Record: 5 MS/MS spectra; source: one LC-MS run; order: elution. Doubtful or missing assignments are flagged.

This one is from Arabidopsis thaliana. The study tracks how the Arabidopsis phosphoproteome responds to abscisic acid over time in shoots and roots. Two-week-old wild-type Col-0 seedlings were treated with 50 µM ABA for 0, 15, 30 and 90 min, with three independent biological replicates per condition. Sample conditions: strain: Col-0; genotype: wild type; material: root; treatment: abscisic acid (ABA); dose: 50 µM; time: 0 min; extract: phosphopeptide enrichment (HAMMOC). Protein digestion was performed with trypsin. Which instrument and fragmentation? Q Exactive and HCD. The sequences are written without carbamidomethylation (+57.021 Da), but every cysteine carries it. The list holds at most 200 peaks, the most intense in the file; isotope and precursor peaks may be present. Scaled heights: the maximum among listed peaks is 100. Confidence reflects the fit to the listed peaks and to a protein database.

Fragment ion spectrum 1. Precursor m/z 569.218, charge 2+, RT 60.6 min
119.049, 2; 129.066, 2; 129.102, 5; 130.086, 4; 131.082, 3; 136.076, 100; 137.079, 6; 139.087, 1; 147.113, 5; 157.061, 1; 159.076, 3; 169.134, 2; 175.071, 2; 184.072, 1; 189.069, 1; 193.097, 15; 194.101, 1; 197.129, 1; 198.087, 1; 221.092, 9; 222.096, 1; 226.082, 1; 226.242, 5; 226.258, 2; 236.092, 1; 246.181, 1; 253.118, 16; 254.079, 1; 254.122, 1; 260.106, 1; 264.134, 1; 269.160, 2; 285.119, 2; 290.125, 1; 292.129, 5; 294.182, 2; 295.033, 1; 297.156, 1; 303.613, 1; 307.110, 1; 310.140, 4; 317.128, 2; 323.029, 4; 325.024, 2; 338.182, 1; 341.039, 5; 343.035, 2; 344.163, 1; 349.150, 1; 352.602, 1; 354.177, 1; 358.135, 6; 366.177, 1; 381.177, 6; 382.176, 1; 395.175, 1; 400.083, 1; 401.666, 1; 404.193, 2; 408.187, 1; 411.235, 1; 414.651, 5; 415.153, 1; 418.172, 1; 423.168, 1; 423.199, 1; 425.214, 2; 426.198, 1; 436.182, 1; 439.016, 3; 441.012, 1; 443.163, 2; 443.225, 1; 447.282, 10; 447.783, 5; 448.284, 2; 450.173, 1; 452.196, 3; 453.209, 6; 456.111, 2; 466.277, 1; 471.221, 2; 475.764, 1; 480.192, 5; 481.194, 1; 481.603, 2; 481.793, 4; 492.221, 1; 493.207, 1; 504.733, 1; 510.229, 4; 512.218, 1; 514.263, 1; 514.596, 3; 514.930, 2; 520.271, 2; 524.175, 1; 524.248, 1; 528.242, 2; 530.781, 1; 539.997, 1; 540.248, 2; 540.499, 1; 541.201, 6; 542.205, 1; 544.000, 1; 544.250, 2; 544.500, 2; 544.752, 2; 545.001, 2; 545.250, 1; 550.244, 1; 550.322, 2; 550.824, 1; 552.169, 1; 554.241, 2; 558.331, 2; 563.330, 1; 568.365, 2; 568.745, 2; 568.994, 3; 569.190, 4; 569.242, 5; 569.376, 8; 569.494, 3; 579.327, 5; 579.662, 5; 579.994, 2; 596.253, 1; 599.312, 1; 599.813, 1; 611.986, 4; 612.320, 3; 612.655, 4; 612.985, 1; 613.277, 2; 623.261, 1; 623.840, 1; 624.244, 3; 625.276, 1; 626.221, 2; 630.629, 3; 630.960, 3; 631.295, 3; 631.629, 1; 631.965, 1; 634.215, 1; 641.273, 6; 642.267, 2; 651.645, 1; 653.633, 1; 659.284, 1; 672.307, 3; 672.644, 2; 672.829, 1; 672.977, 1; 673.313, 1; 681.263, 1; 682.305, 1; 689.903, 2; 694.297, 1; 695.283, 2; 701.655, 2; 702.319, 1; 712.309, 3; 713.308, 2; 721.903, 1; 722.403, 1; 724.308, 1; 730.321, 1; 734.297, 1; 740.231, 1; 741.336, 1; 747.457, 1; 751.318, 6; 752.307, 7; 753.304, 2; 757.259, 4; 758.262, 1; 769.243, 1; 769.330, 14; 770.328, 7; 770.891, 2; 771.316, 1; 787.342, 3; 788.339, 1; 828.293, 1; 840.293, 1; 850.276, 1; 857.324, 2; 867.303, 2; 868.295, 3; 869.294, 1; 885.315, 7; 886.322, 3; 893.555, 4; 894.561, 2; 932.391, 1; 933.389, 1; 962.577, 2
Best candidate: SSS(+79.97)NIGMAGYA - 75% / S(+79.97)SSNIGMAGYA - 15% / SS(+79.97)SNIGMAGYA - 10%
Too few site-determining ions to place the modification firmly.
Measured neutral mass: 1136.421 Da
Peaks accounted for for the first candidate: imm Y at 136.08, imm Y M+1 at 137.08, b2-18 at 157.06, b2 at 175.07, y2 at 253.12, y2 M+1 at 254.12, internal GMA at 260.11, y3-18 at 292.13, y3 at 310.14, internal GMAG at 317.13, b4-98 at 358.14, y4 at 381.18, internal MAGY at 423.17, b4 at 456.11, b5-98 at 471.22, y5 at 512.22, b6-98 at 528.24, b5-17 at 552.17, b6 at 626.22, b7-98 at 659.28, b8-98 at 730.32, b7-17 at 740.23, b7 at 757.26, b7 M+1 at 758.26, b9-98 at 787.34, b9-98 M+1 at 788.34, b8 at 828.29, a9 at 857.32, b9-18 at 867.30, b9-17 at 868.30, b9-17 M+1 at 869.29, b9 at 885.32, b9 M+1 at 886.32

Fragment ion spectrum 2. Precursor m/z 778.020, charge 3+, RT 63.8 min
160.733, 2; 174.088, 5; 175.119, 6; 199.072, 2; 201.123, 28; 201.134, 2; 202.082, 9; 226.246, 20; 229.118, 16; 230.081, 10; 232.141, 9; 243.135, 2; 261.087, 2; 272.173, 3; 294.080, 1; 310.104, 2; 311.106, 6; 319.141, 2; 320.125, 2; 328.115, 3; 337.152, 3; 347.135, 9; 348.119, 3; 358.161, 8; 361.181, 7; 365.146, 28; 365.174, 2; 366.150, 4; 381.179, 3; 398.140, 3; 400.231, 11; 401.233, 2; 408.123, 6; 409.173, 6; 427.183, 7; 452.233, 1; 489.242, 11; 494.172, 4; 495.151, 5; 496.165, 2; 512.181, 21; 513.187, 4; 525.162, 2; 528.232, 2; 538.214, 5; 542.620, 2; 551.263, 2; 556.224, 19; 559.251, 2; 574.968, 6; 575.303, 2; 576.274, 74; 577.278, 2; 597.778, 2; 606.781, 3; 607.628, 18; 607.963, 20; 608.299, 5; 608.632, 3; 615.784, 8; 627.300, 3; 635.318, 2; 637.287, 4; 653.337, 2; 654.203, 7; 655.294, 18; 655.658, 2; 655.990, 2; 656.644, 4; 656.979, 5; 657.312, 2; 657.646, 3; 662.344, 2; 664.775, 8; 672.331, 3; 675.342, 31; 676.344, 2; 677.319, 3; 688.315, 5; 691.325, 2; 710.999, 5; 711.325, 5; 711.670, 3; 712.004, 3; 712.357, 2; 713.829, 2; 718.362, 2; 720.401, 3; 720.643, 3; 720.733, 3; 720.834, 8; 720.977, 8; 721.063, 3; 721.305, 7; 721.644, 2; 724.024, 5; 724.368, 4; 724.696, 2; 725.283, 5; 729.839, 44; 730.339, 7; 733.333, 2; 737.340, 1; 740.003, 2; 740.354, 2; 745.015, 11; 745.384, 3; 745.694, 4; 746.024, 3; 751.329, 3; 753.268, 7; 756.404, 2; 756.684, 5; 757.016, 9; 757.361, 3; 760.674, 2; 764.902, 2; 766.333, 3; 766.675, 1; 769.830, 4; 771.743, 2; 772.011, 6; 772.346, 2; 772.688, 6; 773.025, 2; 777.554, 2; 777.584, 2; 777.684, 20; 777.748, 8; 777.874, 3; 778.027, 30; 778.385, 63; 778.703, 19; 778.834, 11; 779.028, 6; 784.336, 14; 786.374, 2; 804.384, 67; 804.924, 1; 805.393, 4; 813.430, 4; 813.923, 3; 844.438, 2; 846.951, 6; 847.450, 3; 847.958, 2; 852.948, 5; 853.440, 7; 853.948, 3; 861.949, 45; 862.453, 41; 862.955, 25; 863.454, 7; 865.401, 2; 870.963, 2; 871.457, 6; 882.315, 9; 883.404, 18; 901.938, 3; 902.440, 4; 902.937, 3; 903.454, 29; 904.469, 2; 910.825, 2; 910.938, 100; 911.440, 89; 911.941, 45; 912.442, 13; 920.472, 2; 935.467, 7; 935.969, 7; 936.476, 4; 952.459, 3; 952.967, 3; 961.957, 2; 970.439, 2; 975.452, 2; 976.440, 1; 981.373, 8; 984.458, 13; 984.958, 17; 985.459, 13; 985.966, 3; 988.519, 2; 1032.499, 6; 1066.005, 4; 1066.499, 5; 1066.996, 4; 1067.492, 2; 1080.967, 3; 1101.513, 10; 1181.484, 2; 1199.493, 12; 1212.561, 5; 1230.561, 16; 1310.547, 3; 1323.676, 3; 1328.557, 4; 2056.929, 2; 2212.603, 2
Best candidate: NSYM(+15.99)PPSLVYEQRPSS(+79.97)PQR - 70% / NSYM(+15.99)PPSLVYEQRPS(+79.97)SPQR - 20%
Too few site-determining ions to place the modification firmly.
Measured neutral mass: 2331.038 Da
Peaks accounted for for the first candidate: a2 at 174.09, y1 at 175.12, b2 at 202.08, a3 at 337.15, b3-18 at 347.14, b3-17 at 348.12, b3 at 365.15, b3 M+1 at 366.15, internal SYM(+15.99) at 398.14, y3 at 400.23, y3 M+1 at 401.23, b4-18 at 494.17, b4-17 at 495.15, b4 at 512.18, b4 M+1 at 513.19, y6-98 at 653.34, y10-18^2+ at 655.29, y16^3+ at 656.64, y16^3+ M+1 at 656.98, y16^3+ M+2 at 657.31, y16^3+ M+3 at 657.65, y17^3+ at 711.00, y11^2+ at 713.83, y18^3+ at 740.00, precursor-64^3+ at 756.68, precursor-64^3+ M+1 at 757.02, y13-98^2+ at 764.90, precursor-18^3+ at 772.01, precursor-18^3+ M+1 at 772.35, y14-98^2+ at 813.43, y15-98^2+ at 861.95, y15-98^2+ M+1 at 862.45, y15-98^2+ M+2 at 862.96, y15-98^2+ M+3 at 863.45, y15-18^2+ at 901.94, y15-18^2+ M+1 at 902.44, y15-18^2+ M+2 at 902.94, y15^2+ at 910.94, y15^2+ M+1 at 911.44, y15^2+ M+2 at 911.94, y15^2+ M+3 at 912.44, y16-98^2+ at 935.47, y16-98^2+ M+1 at 935.97, y16-98^2+ M+2 at 936.48, y16-64^2+ at 952.46, y16-64^2+ M+1 at 952.97, y16-18^2+ at 975.45, y16^2+ at 984.46, y16^2+ M+1 at 984.96, y16^2+ M+2 at 985.46, y16^2+ M+3 at 985.97, y10-17 at 1310.55

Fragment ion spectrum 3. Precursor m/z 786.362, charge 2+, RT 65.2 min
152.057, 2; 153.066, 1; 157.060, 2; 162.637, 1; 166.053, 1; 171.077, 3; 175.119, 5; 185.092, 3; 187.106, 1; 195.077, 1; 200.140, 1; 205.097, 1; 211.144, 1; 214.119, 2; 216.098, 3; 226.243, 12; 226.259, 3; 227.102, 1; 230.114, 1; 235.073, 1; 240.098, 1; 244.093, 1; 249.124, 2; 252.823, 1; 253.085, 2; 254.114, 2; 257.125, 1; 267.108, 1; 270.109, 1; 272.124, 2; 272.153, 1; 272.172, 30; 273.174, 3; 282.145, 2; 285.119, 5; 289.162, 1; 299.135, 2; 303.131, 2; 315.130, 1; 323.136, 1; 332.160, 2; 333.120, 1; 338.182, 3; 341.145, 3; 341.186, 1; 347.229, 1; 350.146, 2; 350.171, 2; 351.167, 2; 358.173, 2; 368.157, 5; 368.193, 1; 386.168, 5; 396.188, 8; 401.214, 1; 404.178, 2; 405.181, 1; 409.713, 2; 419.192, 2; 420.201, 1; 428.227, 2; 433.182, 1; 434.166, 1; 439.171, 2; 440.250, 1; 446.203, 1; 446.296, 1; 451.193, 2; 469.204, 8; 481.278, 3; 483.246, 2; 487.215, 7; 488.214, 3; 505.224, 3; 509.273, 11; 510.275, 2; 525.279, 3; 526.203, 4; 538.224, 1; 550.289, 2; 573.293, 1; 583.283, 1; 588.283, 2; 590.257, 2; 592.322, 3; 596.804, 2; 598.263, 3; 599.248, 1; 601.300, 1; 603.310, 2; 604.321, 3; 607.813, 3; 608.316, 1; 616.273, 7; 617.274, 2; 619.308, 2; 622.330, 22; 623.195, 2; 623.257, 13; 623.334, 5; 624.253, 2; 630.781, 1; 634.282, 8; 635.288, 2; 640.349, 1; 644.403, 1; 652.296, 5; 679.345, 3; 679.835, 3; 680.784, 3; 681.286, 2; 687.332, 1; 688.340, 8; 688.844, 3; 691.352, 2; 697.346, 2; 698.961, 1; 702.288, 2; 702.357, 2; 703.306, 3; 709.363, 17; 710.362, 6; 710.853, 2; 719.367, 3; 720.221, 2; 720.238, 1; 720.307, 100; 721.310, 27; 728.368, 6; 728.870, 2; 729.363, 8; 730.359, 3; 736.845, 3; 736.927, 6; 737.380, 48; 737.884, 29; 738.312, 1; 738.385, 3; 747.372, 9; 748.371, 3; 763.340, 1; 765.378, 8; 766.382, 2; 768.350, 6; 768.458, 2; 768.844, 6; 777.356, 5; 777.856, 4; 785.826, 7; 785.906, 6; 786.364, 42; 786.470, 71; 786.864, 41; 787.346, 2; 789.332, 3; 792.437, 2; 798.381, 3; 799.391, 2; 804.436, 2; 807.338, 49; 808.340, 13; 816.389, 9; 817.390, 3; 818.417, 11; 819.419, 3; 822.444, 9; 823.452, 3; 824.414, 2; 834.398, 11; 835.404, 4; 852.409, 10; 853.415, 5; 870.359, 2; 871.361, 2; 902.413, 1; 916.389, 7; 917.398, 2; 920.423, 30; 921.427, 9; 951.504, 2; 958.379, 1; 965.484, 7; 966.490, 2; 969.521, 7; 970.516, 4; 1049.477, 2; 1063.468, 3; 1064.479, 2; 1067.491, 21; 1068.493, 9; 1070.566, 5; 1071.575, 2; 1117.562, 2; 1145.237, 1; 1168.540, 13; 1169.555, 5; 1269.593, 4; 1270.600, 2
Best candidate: AGSSTTFLSPPSS(+79.97)PR - 98%
Share of listed intensity explained: 60% | Measured neutral mass: 1570.709 Da
Peaks accounted for: y1 at 175.12, internal SP at 185.09, b3 at 216.10, internal TF at 249.12, y2 at 272.17, y2 M+1 at 273.17, internal SPP at 282.15, b4-18 at 285.12, b4 at 303.13, internal TTF-18 at 332.16, internal TTF at 350.17, b5-18 at 386.17, b5 at 404.18, y4-98 at 428.23, y3 at 439.17, b6-18 at 487.22, b6-18 M+1 at 488.21, b6 at 505.22, y5-98 at 525.28, y4 at 526.20, y6-98 at 622.33, y5 at 623.26, y6-98 M+1 at 623.33, b7-18 at 634.28, b7-18 M+1 at 635.29, b7 at 652.30, y7-98 at 709.36, y7-98 M+1 at 710.36, y6 at 720.31, y6 M+1 at 721.31, a8 at 737.38, a8 M+1 at 738.39, b8-18 at 747.37, b8-18 M+1 at 748.37, b8 at 765.38, b8 M+1 at 766.38, precursor-18^2+ at 777.36, precursor-18^2+ M+1 at 777.86, precursor^2+ at 786.36, precursor^2+ M+1 at 786.86, y7-18 at 789.33, y7 at 807.34, y7 M+1 at 808.34, y8-98 at 822.44, y8-98 M+1 at 823.45, a9 at 824.41, b9-18 at 834.40, b9-18 M+1 at 835.40, b9 at 852.41, b9 M+1 at 853.42, y8-18 at 902.41, y8 at 920.42, y8 M+1 at 921.43, y9-98 at 969.52, y9-98 M+1 at 970.52, y9-18 at 1049.48, y9 at 1067.49, y9 M+1 at 1068.49, y10-98 at 1070.57, y10-98 M+1 at 1071.58, y10 at 1168.54, y11 at 1269.59, y11 M+1 at 1270.60

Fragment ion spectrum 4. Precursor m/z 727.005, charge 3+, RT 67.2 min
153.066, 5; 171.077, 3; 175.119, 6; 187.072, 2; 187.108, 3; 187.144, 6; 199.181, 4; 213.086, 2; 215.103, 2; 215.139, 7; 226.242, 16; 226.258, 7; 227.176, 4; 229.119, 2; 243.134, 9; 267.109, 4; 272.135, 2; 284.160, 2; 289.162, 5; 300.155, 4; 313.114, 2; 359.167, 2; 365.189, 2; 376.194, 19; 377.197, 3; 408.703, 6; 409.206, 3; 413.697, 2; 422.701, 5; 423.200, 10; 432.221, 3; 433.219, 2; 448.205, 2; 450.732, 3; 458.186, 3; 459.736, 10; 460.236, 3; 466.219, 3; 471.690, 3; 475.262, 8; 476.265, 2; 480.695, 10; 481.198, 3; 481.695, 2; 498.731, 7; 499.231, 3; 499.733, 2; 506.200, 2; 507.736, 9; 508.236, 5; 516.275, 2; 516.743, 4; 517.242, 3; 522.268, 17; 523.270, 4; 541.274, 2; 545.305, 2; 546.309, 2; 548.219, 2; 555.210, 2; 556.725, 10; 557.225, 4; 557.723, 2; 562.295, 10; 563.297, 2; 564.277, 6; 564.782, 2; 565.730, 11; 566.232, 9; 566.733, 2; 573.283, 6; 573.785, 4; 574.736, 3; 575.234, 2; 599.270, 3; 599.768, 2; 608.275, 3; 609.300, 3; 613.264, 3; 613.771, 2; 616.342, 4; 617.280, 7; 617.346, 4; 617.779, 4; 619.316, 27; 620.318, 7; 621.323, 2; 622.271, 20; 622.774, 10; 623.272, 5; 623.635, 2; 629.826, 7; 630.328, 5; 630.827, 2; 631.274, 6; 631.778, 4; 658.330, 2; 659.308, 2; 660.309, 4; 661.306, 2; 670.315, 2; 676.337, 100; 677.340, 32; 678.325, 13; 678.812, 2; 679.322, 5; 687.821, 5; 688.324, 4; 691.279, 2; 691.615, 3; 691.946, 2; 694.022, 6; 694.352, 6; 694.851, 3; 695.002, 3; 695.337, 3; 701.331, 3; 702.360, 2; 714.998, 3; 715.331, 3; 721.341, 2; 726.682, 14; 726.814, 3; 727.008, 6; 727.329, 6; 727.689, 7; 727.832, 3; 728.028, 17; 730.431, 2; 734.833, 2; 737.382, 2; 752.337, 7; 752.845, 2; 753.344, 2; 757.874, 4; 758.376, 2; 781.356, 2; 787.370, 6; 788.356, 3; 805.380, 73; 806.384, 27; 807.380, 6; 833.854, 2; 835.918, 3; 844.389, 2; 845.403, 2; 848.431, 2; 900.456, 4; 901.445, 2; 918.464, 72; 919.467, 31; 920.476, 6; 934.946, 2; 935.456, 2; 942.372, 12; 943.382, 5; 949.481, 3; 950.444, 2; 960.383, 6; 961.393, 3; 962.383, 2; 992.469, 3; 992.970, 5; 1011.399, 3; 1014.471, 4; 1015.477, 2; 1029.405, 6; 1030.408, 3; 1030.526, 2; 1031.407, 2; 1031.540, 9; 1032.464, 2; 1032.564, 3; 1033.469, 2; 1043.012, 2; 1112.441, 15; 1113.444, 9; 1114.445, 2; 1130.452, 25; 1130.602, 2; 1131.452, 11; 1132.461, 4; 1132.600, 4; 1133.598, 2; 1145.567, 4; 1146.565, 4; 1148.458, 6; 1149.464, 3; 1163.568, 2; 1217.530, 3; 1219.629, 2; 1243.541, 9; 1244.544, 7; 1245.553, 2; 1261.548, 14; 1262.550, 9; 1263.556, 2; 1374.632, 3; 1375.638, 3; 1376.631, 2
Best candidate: HEGVVSS(+79.97)PSSTILEGGSVSNR - 95%
Share of listed intensity explained: 68% | Measured neutral mass: 2177.993 Da
Peaks accounted for: y1 at 175.12, internal EG at 187.07, internal VS at 187.11, internal TI-28 at 187.14, internal IL-28 at 199.18, internal TI at 215.14, internal IL at 227.18, internal LE at 243.13, b2 at 267.11, y2-17 at 272.14, y2 at 289.16, internal LEG at 300.16, y3-17 at 359.17, y3 at 376.19, y3 M+1 at 377.20, b4 at 423.20, y9-18^2+ at 450.73, y9^2+ at 459.74, y9^2+ M+1 at 460.24, b9-18^2+ at 471.69, y4 at 475.26, y4 M+1 at 476.27, b9^2+ at 480.70, b9^2+ M+1 at 481.20, y10^2+ at 516.28, b5 at 522.27, b5 M+1 at 523.27, y5 at 562.30, y5 M+1 at 563.30, b11-18^2+ at 565.73, b11-18^2+ M+1 at 566.23, b11-18^2+ M+2 at 566.73, b11^2+ at 574.74, b11^2+ M+1 at 575.23, b6 at 609.30, y6 at 619.32, y6 M+1 at 620.32, y6 M+2 at 621.32, b12-18^2+ at 622.27, b12-18^2+ M+1 at 622.77, b12-18^2+ M+2 at 623.27, b12^2+ at 631.27, b12^2+ M+1 at 631.78, y7-18 at 658.33, y7-17 at 659.31, y7 at 676.34, y7 M+1 at 677.34, b7-98 at 678.33, b13-18^2+ at 678.81, b7-98 M+1 at 679.32, b13^2+ at 687.82, b13^2+ M+1 at 688.32, y14^2+ at 702.36, precursor^3+ at 727.01, b14^2+ at 752.34, b14^2+ M+1 at 752.85, b14^2+ M+2 at 753.34, y8-18 at 787.37, y8-17 at 788.36, y8 at 805.38, y8 M+1 at 806.38, y8 M+2 at 807.38, y9-18 at 900.46, y9-17 at 901.45, y9 at 918.46, y9 M+1 at 919.47, y9 M+2 at 920.48, b9-18 at 942.37, b9-18 M+1 at 943.38, b9 at 960.38, b9 M+1 at 961.39, b10-18 at 1029.41, b10-18 M+1 at 1030.41, b10-18 M+2 at 1031.41, y10 at 1031.54, b11-18 at 1130.45, b11-18 M+1 at 1131.45, b11-18 M+2 at 1132.46, y11 at 1132.60, y11 M+1 at 1133.60, b11 at 1148.46, b11 M+1 at 1149.46, b12-98 at 1163.57, y12 at 1219.63, b12-18 at 1243.54, b12-18 M+1 at 1244.54, b12-18 M+2 at 1245.55, b12 at 1261.55, b12 M+1 at 1262.55, b12 M+2 at 1263.56, b13 at 1374.63, b13 M+1 at 1375.64, b13 M+2 at 1376.63

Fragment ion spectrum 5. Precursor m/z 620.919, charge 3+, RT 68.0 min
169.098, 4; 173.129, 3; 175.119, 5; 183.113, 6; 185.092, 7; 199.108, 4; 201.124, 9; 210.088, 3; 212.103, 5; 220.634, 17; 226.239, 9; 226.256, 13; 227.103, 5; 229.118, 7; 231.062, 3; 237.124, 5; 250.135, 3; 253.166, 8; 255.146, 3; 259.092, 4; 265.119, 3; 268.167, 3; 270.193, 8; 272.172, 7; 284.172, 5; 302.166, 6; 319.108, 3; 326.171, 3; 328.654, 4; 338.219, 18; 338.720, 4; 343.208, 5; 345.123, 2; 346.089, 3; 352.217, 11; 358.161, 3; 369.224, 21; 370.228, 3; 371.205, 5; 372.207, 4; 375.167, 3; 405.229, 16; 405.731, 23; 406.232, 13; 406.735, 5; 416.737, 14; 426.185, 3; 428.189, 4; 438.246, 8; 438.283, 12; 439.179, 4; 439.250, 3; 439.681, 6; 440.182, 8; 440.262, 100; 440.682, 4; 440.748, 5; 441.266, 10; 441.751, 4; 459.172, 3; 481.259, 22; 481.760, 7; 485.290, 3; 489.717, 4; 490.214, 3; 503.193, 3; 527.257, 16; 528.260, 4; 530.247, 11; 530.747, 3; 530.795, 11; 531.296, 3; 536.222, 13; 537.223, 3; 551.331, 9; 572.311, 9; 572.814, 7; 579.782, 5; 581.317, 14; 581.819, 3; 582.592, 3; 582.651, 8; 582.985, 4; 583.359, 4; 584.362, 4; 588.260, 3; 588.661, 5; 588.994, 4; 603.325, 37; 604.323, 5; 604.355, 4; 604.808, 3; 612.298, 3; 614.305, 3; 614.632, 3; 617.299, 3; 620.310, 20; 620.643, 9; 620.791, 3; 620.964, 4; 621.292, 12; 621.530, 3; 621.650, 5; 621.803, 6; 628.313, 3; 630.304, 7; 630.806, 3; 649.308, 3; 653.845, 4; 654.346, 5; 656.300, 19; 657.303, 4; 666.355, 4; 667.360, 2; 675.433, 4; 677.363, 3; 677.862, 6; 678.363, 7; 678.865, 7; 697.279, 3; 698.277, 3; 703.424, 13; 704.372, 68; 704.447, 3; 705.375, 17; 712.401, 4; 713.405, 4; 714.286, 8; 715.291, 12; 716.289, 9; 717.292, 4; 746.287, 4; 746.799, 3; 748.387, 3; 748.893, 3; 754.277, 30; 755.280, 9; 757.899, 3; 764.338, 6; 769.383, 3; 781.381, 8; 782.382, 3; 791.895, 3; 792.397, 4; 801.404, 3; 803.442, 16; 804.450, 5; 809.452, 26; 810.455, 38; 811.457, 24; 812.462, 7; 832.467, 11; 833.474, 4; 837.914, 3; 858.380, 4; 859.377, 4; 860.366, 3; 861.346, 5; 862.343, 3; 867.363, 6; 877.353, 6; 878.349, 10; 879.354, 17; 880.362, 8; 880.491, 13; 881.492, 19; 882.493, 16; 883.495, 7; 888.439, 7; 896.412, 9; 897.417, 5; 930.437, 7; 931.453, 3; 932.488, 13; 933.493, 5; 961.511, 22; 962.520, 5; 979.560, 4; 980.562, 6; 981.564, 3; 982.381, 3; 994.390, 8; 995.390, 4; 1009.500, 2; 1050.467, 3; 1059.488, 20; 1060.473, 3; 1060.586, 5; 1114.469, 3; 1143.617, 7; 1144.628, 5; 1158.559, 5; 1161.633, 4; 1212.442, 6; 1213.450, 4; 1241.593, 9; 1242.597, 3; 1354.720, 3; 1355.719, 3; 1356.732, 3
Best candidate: RSDS(+79.97)VELDDDLS(+79.97)PPR - 70% / RS(+79.97)DSVELDDDLS(+79.97)PPR - 30%
Too few site-determining ions to place the modification firmly.
Measured neutral mass: 1859.735 Da
Peaks accounted for for the first candidate: y1 at 175.12, y2-17 at 255.15, y2 at 272.17, b6-98^2+ at 328.65, y3 at 369.22, y3 M+1 at 370.23, b4-98 at 428.19, y4-98 at 438.25, y4-98 M+1 at 439.25, y7^2+ at 440.18, y7^2+ M+1 at 440.68, b5-98 at 527.26, b5-98 M+1 at 528.26, y4 at 536.22, y4 M+1 at 537.22, y5-98 at 551.33, precursor-98^3+ at 588.26, y5 at 649.31, b6-98 at 656.30, b6-98 M+1 at 657.30, y6-98 at 666.36, y6-98 M+1 at 667.36, b6 at 754.28, b6 M+1 at 755.28, y6 at 764.34, b7-98 at 769.38, y7-98 at 781.38, y7-98 M+1 at 782.38, y7-18 at 861.35, y7-18 M+1 at 862.34, b7 at 867.36, y7 at 879.35, y7 M+1 at 880.36, y8-98 at 896.41, y8-98 M+1 at 897.42, b8 at 982.38, y8 at 994.39, y8 M+1 at 995.39, y9-98 at 1009.50, b10-98 at 1114.47, b10 at 1212.44, b10 M+1 at 1213.45